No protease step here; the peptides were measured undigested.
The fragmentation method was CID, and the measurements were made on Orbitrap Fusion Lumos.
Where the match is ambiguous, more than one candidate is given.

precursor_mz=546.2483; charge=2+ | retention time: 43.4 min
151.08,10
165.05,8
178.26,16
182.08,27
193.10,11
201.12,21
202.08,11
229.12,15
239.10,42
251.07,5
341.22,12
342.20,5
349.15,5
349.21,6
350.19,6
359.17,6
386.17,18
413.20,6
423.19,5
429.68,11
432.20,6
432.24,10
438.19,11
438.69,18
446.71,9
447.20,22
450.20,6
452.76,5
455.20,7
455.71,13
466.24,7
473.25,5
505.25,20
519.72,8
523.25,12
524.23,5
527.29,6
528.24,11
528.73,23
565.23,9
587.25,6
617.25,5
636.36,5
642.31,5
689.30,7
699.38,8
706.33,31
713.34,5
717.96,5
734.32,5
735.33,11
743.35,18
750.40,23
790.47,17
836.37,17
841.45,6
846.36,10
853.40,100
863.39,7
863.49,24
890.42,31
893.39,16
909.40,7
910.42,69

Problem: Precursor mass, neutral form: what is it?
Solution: A neutral mass of 1090.482 Da follows from (m/z − 1.00728) × 2.

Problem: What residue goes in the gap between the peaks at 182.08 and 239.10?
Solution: Between the peaks lies a gap of 57.02, matching glycine (G), for which the residue mass is 57.02.

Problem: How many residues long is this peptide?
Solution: Residue count: 9.

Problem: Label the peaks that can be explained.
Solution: 182.08 -> y1, 239.10 -> y2, 386.17 -> y3, 587.25 -> y5, 743.35 -> y6, 890.42 -> y7, 202.08 -> b2, 349.15 -> b3, 505.25 -> b4, 706.33 -> b6, 853.40 -> b7, 910.42 -> b8, 455.71 -> b8^2, 689.30 -> b6-NH3, 836.37 -> b7-NH3, 893.39 -> b8-NH3, 446.71 -> b8-H2O^2, 447.20 -> b8-NH3^2

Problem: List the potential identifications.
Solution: SNFRSNFGY
Estimated probability: 0.99

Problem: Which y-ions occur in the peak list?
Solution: y1, y2, y3, y5, y6 and y7.

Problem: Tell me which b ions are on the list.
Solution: b2, b3, b4, b6, b7 and b8.

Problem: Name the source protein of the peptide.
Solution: Proteasome subunit alpha type-3 (PSMA3, P25788), residues 97 to 105.

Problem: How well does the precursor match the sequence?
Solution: Theory gives m/z 546.2489; the error is then -1.1 ppm.